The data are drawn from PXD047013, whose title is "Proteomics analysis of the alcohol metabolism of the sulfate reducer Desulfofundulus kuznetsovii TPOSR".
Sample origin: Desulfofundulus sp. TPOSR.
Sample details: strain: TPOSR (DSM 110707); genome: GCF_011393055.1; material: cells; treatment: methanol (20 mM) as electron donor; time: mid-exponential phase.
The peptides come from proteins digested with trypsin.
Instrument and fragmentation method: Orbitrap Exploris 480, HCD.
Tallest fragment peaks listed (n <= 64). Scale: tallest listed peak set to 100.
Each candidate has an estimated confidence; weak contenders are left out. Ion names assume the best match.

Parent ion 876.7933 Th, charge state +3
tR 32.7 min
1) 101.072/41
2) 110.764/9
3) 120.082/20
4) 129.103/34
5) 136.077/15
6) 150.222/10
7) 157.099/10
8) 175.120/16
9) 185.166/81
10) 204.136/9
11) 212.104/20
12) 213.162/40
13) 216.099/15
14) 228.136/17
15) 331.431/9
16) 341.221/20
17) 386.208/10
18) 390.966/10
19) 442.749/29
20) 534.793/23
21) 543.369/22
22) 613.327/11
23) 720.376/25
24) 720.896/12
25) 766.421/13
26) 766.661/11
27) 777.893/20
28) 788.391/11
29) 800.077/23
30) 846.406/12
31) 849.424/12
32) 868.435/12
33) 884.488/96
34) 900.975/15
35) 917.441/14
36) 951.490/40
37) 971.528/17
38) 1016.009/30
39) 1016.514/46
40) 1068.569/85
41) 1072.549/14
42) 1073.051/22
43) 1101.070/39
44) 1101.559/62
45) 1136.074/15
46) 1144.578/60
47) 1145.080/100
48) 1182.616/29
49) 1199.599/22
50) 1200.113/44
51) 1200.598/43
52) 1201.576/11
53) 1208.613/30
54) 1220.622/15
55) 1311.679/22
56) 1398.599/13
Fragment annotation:
* 1145.080 = y21++ M+1
* 884.488 = y8+
* 1068.569 = y10+
* 185.166 = a2+
* 1144.578 = y21++
* 1016.514 = y18++ M+1
* 1200.113 = y22-NH3++
* 101.072 = immonium Q
* 213.162 = b2+
* 951.490 = y17++
* 1101.070 = y20++
* 1016.009 = y18++
* 1208.613 = y22++
* 1182.616 = y11+
* 442.749 = y8++
* 720.376 = y13++
* 534.793 = y10++
* 1199.599 = y22-H2O++
* 543.369 = y5+
* 1311.679 = y12+
* 1073.051 = y19++ M+1
* 341.221 = b3+
* 212.104 = int NP
* 777.893 = y14++
* 120.082 = immonium F
* 971.528 = y9+
* 228.136 = int VQ
* 175.120 = y1+
* 216.099 = int QS
* 900.975 = y16++
* 1136.074 = y21-NH3++
* 1072.549 = y19++
* 386.208 = int QSGL
Peptide matches: {"IVQSGLETFVDKENPSPEDIALAR": "99%"}
Modifications: none
Monoisotopic mass: 2627.3443 Da
Bond coverage: 16 of 23
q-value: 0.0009
Neutral mass: 2627.358 Da
Peptide ends: one end was not made by the enzyme